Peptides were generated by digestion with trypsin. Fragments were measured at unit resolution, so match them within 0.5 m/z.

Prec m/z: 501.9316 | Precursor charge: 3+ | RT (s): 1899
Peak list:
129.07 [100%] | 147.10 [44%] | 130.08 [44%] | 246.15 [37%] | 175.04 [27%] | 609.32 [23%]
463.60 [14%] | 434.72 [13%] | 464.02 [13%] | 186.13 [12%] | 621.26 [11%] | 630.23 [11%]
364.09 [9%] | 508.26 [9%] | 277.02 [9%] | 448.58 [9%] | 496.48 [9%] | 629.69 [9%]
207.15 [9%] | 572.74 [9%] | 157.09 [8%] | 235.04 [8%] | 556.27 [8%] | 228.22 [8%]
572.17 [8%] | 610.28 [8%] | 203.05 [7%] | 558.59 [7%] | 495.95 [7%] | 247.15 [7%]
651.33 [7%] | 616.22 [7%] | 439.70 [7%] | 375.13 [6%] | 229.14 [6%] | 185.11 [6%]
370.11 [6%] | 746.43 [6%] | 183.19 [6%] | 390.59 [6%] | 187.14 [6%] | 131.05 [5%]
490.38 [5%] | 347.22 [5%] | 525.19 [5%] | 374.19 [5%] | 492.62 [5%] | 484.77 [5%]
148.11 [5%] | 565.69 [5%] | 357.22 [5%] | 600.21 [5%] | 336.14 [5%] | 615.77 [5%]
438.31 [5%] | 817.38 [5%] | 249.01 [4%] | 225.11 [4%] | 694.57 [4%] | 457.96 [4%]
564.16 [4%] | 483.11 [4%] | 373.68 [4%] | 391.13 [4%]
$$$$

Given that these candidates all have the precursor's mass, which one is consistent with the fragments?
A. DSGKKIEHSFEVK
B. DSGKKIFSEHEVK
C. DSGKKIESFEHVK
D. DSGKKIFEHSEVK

(A)
The b and y ion matches total 14 for A, 11 for B, 11 for C and 10 for D.

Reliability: 99%
Annotation:
129.07	y1-H2O+
147.10	y1+
175.04	a2+
203.05	b2+
246.15	y2+
357.22	y3-H2O+
373.68	y6++
375.13	y3+
434.72	y11+++
438.31	y7++
448.58	b8++
463.60	y12+++
609.32	y5+
610.28	y5+ 13C
621.26	b11-NH3++ or b11-H2O++
630.23	b11++
651.33	y11++
746.43	y6+